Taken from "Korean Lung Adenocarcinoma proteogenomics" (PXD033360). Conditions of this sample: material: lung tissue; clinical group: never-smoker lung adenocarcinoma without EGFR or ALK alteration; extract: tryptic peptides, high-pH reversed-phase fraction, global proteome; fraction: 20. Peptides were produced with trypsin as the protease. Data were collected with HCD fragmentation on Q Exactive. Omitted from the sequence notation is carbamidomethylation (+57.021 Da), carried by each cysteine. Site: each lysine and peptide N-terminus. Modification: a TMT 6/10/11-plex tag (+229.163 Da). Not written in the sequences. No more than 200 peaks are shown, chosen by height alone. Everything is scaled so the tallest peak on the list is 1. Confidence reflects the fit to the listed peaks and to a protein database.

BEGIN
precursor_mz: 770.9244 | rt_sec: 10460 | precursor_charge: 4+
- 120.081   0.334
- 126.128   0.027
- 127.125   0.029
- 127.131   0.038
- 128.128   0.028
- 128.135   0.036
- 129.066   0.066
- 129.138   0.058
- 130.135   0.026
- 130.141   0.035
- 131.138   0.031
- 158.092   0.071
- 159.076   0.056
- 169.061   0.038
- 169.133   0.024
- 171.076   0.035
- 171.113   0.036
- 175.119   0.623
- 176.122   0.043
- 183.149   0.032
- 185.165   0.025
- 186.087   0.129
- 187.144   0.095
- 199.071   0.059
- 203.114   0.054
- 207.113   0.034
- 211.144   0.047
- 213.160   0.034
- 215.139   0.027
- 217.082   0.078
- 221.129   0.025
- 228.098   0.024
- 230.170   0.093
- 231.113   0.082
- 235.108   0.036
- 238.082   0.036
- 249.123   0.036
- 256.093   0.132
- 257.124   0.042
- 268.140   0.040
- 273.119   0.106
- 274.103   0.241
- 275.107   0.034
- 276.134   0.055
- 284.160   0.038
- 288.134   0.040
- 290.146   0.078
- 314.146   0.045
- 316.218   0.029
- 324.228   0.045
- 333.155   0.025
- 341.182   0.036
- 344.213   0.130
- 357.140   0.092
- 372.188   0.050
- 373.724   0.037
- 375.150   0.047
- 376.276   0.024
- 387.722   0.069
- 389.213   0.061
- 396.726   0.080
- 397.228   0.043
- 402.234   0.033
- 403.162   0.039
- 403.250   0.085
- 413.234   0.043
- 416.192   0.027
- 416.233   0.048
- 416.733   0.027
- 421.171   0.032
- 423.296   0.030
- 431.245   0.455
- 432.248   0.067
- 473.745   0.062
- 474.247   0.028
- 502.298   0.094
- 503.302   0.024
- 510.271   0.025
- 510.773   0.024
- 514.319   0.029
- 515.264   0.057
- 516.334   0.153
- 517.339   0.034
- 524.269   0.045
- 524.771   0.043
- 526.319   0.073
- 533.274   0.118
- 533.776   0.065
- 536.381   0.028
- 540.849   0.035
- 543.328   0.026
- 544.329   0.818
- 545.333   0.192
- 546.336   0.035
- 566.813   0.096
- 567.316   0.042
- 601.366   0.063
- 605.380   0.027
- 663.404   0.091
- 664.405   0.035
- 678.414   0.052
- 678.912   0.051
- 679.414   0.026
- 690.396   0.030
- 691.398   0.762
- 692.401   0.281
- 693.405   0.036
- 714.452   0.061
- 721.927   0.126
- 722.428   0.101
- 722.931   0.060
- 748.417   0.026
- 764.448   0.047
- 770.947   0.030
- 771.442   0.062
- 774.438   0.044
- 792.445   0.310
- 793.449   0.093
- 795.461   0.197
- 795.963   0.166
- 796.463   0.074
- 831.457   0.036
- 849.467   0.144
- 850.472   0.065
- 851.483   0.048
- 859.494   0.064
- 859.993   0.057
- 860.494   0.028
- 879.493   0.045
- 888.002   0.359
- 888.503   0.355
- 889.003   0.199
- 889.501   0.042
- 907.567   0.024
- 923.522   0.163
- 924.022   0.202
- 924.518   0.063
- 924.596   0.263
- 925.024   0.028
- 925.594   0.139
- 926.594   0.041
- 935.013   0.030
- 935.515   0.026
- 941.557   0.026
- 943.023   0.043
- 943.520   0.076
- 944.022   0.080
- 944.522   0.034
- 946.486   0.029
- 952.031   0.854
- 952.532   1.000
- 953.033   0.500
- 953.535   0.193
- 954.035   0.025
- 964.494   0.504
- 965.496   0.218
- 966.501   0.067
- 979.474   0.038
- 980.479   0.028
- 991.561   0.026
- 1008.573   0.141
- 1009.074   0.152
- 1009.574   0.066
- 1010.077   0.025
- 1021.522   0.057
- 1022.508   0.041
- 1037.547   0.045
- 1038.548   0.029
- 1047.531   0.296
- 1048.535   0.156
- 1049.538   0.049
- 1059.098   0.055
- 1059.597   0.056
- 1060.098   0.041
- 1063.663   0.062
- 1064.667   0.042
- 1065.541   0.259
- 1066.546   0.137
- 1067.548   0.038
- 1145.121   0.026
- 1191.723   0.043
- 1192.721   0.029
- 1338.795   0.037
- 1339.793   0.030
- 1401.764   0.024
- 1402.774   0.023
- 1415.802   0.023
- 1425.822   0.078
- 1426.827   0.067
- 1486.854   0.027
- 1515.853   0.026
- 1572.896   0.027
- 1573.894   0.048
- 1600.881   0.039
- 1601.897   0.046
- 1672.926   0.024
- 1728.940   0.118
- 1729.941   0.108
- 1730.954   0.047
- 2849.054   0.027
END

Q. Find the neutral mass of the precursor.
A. That works out to 3079.668 Da: (m/z − 1.00728) × 4.

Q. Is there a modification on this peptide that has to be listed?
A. The answer is no.

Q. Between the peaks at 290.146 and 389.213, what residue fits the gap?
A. gap=99.067; residue=valine (V); residue mass=99.068

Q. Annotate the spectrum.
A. 175.119 is y1 +R, 290.146 is y2 +D, 389.213 is y3 +V, 502.298 is y4 +L, 601.366 is y5 +V, 714.452 is y6 +L, 924.596 is y8 +PL, 540.849 is y9(2+) +R, 678.414 is y11(2+) +FQ, 721.927 is y12(2+) +S, 795.461 is y13(2+) +F, 859.494 is y14(2+) +Q, 888.002 is y15(2+) +G, 923.522 is y16(2+) +A, 952.031 is y17(2+) +G, 1008.573 is y18(2+) +L, 1059.098 is y19(2+) +T, 1145.121 is y21(2+) +GD, 344.213 is b1 +N, 431.245 is b2 +S, 544.329 is b3 +L, 691.398 is b4 +F, 792.445 is b5 +T, 849.467 is b6 +G, 964.494 is b7 +D, 1065.541 is b8 +T, 158.092 is y1-NH3, 273.119 is y2-NH3, 372.188 is y3-NH3, 907.567 is y8-NH3, 1063.663 is y9-NH3, 1191.723 is y10-NH3, 1338.795 is y11-NH3, 1425.822 is y12-NH3, 1572.896 is y13-NH3, 879.493 is y15-NH3(2+), 943.023 is y17-H2O(2+), 943.520 is y17-NH3(2+), 413.234 is b2-H2O, 526.319 is b3-H2O, 774.438 is b5-H2O, 831.457 is b6-H2O, 946.486 is b7-H2O, 1047.531 is b8-H2O, 316.218 is a1, 403.250 is a2, 516.334 is a3, 663.404 is a4, 764.448 is a5, 1037.547 is a8, 129.066 is int(GA), 159.076 is int(TG), 171.113 is int(LG), 183.149 is int(PL-CO), 185.165 is int(LV-CO), 186.087 is int(GQ), 187.144 is int(TL-CO), 199.071 is int(DT-H2O), 207.113 is int(FS-CO), 211.144 is int(PL), 213.160 is int(LV), 215.139 is int(TL), 217.082 is int(DT), 221.129 is int(FT-CO), 231.113 is int(FT-H2O), 235.108 is int(FS), 249.123 is int(FT), 256.093 is int(TGD-H2O), 257.124 is int(AGQ), 274.103 is int(TGD), 276.134 is int(QF), 314.146 is int(GAGQ), 324.228 is int(PLL), 333.155 is int(GQF), 375.150 is int(TGDT), 421.171 is int(FTGD), 423.296 is int(PLLV), 536.381 is int(PLLVL), 120.081 is F immonium, 230.170 is cleaved tag, 126.128 is tag reporter, 127.125 is tag reporter, 127.131 is tag reporter, 128.128 is tag reporter, 128.135 is tag reporter, 129.138 is tag reporter, 130.135 is tag reporter, 130.141 is tag reporter, 131.138 is tag reporter, 176.122 is y1 isotope, 275.107 is int(TGD) isotope, 432.248 is b2 isotope, 503.302 is y4 isotope, 517.339 is a3 isotope, 545.333 is b3 isotope, 546.336 is b3 2nd isotope, 664.405 is a4 isotope, 678.912 is y11(2+) isotope, 679.414 is y11(2+) 2nd isotope, 692.401 is b4 isotope, 693.405 is b4 2nd isotope, 722.428 is y12(2+) isotope, 722.931 is y12(2+) 2nd isotope, 793.449 is b5 isotope, 795.963 is y13(2+) isotope, 796.463 is y13(2+) 2nd isotope, 850.472 is b6 isotope, 851.483 is b6 2nd isotope, 859.993 is y14(2+) isotope, 860.494 is y14(2+) 2nd isotope, 888.503 is y15(2+) isotope, 889.003 is y15(2+) 2nd isotope, 889.501 is y15(2+) 3rd isotope, 924.022 is y16(2+) isotope, 924.518 is y16(2+) 2nd isotope, 925.024 is y16(2+) 3rd isotope, 925.594 is y8 isotope, 926.594 is y8 2nd isotope, 944.022 is y17-NH3(2+) isotope, 944.522 is y17-NH3(2+) 2nd isotope, 952.532 is y17(2+) isotope, 953.033 is y17(2+) 2nd isotope, 953.535 is y17(2+) 3rd isotope, 965.496 is b7 isotope, 966.501 is b7 2nd isotope, 1009.074 is y18(2+) isotope, 1009.574 is y18(2+) 2nd isotope, 1010.077 is y18(2+) 3rd isotope, 1038.548 is a8 isotope, 1048.535 is b8-H2O isotope, 1049.538 is b8-H2O 2nd isotope, 1059.597 is y19(2+) isotope, 1060.098 is y19(2+) 2nd isotope, 1064.667 is y9-NH3 isotope, 1066.546 is b8 isotope, 1067.548 is b8 2nd isotope, 1192.721 is y10-NH3 isotope, 1339.793 is y11-NH3 isotope, 1426.827 is y12-NH3 isotope, 1573.894 is y13-NH3 isotope

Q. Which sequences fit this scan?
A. NSLFTGDTLGAGQFSFQRPLLVLVDR [confident, 99%]

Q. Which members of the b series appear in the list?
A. b1, b2, b3, b4, b5, b6, b7 and b8.

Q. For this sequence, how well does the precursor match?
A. Calculated m/z: 770.9237; error: +0.9 ppm.

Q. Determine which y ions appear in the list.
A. y1, y2, y3, y4, y5, y6, y8, y9, y11, y12, y13, y14, y15, y16, y17, y18, y19 and y21.